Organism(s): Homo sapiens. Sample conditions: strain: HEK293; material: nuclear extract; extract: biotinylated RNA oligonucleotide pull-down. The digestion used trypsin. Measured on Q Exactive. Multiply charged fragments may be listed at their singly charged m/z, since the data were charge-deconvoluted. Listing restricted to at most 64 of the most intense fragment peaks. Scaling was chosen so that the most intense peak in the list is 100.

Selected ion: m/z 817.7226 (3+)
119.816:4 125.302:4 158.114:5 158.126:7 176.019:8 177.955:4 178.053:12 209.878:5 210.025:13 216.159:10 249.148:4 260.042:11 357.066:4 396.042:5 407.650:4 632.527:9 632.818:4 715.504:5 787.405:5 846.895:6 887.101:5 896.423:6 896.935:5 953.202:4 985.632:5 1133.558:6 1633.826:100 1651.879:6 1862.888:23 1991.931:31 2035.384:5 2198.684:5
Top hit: WSSVEAVC(+57.02)GYGSQEALPMRPAR (confidence 60%); else something unlisted (confidence 40%)
Explained peaks:
  1991.931 y18
  1862.888 y17
  896.423 y16 2+
  846.895 y15 2+